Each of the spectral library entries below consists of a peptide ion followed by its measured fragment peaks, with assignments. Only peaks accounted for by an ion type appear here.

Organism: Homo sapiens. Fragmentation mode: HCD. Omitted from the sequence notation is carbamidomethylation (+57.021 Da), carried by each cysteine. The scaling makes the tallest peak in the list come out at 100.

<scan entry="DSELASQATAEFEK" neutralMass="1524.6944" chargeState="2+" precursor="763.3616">
<mz>120.082 129.103 130.088 147.114 157.135 175.073 185.057 185.130 199.073 201.088 203.068 215.141 216.100 217.084 243.136 249.125 258.147 276.157 277.120 312.159 314.101 330.170 332.111 348.159 423.229 427.186 445.198 488.239 498.226 516.238 534.262 552.271 623.309 724.358 777.390 795.395 906.428 923.450 992.476 1010.487 1063.521 1081.526 1194.609</mz>
<abundance>12 14 11 16 4 14 39 6 30 6 24 6 6 14 13 7 13 8 10 8 100 11 56 7 29 11 16 4 10 8 9 19 18 30 5 33 11 7 5 60 6 46 6</abundance>
<label>"immonium F" "y1-H2O" "y1-NH3" "y1" "LA-CO internal" "a2" "b2-H2O" "LA internal" "SE-H2O internal" "AE internal" "b2" "EL-CO internal" "SQ internal" "SE internal" "EL internal" "EF-CO internal" "y2-H2O" "y2" "EF internal" "SEL-H2O internal" "b3-H2O" "SEL internal" "b3" "AEF internal" "y3" "b4-H2O" "b4" "a5" "b5-H2O" "b5" "y4-H2O" "y4" "y5" "y6" "y7-H2O" "y7" "y8-NH3" "y8" "y9-H2O" "y9" "y10-H2O" "y10" "y11"</label>
</scan>
Conf.: near certain, 99%

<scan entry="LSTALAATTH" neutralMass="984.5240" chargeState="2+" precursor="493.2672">
<mz>110.071 145.097 155.081 156.076 157.133 171.076 173.092 173.128 183.112 185.128 189.087 201.123 239.114 242.113 256.165 257.124 260.123 268.165 284.159 286.176 302.171 307.168 327.202 345.212 355.197 357.212 358.171 373.209 384.204 411.198 429.208 482.233 500.245 595.315 613.328 684.365 785.413 872.444</mz>
<abundance>18 15 10 70 8 6 20 31 10 12 3 27 11 11 6 41 9 17 36 9 5 8 5 5 19 5 34 11 45 8 51 9 100 5 75 40 34 25</abundance>
<label>"immonium H" "TA-CO internal" "TA-H2O internal" "y1" "AL-CO internal" "ST-H2O internal" "TA internal" "a2" "b2-H2O" "AL internal" "ST internal" "b2" "y2-H2O" "STA-H2O internal" "ALA internal" "y2" "STA internal" "TAL-H2O internal" "b3-H2O" "TAL internal" "b3" "y6^2" "ALAA internal" "a4" "b4-H2O" "TALA internal" "y3" "b4" "y8-H2O^2" "y4-H2O" "y4" "y5-H2O" "y5" "y6-H2O" "y6" "y7" "y8" "y9"</label>
</scan>
Conf.: near certain, 99%

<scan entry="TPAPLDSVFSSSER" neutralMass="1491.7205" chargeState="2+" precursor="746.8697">
<mz>120.082 141.103 169.098 171.114 175.120 183.150 199.109 201.124 211.145 229.119 242.152 252.135 270.146 298.142 316.152 326.173 367.199 397.210 413.207 478.229 494.264 565.258 595.312 612.302 647.819 648.321 696.346 712.329 737.860 738.367 811.398 898.430 1013.458 1126.544 1223.596 1294.633</mz>
<abundance>14 18 27 80 46 37 97 15 21 15 10 30 86 7 7 38 7 8 8 10 12 23 9 78 21 21 11 63 7 8 20 46 61 26 100 26</abundance>
<label>"immonium F" "PA-CO internal" "PA internal" "a2" "y1" "PL-CO internal" "b2" "LD-CO internal" "PL internal" "LD internal" "a3" "b3-H2O" "b3" "LDS-H2O internal" "LDS internal" "PLD internal" "b4" "APLD internal" "PLDS internal" "y4" "PAPLD internal" "y5" "b6" "y11^2" "y12^2" "y12^2 M+1" "y13^2" "y6" "prec-H2O^2" "prec-H2O^2 M+1" "y7" "y8" "y9" "y10" "y11" "y12"</label>
</scan>
Conf.: near certain, 99%

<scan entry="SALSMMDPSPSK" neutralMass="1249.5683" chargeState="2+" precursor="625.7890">
<mz>129.102 131.081 147.112 159.076 173.128 185.092 201.123 213.087 272.159 331.197 341.182 418.229 472.222 497.266 515.281 630.307 761.349 892.388 979.418 1092.503</mz>
<abundance>8 24 8 32 7 6 13 12 18 41 11 5 5 12 100 16 36 32 70 16</abundance>
<label>"y1-H2O" "a2" "y1" "b2" "LS-CO internal" "PS internal" "LS internal" "DP internal" "b3" "y3" "b4-H2O" "y4" "b5-H2O" "y5-H2O" "y5" "y6" "y7" "y8" "y9" "y10"</label>
</scan>
Conf.: near certain, 99%

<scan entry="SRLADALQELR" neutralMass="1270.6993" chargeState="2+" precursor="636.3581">
<mz>112.087 157.134 158.093 175.119 185.129 227.114 244.141 258.108 271.176 288.203 300.156 340.198 364.208 417.243 543.289 545.304 584.328 614.329 627.355 627.846 658.388 699.418 727.410 729.426 844.451 855.474 915.491 956.514 967.485 984.513 1028.576 1097.598</mz>
<abundance>3 7 9 36 6 38 13 7 8 76 2 10 3 2 87 9 6 12 13 13 8 2 17 100 19 15 26 18 2 70 40 14</abundance>
<label>"immonium R-NH3" "LA-CO internal" "y1-NH3" "y1" "LA internal" "b2-NH3" "b2" "QE internal" "y2-NH3" "y2" "LAD internal" "b3-NH3" "b7^2" "y3" "b5" "y4" "y10-NH3^2" "b6" "prec-H2O^2" "prec-NH3^2" "y5" "a7" "b7" "y6" "y7" "b8" "y8" "a9" "b9-NH3" "b9" "y9" "b10"</label>
</scan>
Conf.: near certain, 99%